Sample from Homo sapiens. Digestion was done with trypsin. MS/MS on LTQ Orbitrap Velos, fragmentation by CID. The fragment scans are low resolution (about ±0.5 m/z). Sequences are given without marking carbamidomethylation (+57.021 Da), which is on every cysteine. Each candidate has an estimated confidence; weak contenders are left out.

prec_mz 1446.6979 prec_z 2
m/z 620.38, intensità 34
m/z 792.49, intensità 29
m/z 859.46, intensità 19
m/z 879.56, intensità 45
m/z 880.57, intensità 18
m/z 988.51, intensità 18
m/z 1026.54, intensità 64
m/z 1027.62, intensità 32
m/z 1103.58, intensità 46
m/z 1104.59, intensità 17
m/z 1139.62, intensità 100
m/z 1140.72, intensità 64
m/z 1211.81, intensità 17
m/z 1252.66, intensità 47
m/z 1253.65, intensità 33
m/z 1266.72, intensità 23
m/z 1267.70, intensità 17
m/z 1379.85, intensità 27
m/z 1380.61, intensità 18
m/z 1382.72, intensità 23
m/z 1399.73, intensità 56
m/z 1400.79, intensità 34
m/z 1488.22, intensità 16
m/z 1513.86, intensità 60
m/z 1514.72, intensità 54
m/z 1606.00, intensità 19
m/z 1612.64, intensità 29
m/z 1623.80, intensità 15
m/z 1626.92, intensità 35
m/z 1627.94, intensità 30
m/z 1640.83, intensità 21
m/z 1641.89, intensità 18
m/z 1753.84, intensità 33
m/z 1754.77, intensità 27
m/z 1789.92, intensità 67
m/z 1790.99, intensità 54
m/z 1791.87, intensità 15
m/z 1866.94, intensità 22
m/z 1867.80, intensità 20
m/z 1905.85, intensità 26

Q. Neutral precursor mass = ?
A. 2891.381 Da [(m/z − 1.00728) × 2].

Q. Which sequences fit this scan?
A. ILEDMQEEDYLNFILFSGDVSTWK (90%)

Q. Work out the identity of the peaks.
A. y5 620.38, y7 792.49, y8 879.56, y9 1026.54, y10 1139.62, y11 1252.66, y12 1399.73, y13 1513.86, y14 1626.92, y15 1789.92, y20²⁺ 1211.81, b7 859.46, b8 988.51, b9 1103.58, b10 1266.72, b11 1379.85, b13 1640.83, b14 1753.84, b15 1866.94, y12-NH3 1382.72, b13-NH3 1623.80, y8 13C 880.57, y9 13C 1027.62, b9 13C 1104.59, y10 13C 1140.72, y11 13C 1253.65, b10 13C 1267.70, y12 13C 1400.79, y13 13C 1514.72, y14 13C 1627.94, b13 13C 1641.89, b14 13C 1754.77, y15 13C 1790.99, b15 13C 1867.80

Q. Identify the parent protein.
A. Inter-alpha-trypsin inhibitor heavy chain H3 (ITIH3, Q06033), residues 310 to 333.

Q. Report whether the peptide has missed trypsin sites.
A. No, none.

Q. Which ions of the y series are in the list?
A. y5, y7, y8, y9, y10, y11, y12, y13, y14, y15 and y20.

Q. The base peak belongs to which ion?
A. Identity of m/z 1139.62: y10 - the last 10 residues (LFSGDVSTWK), charge 1+.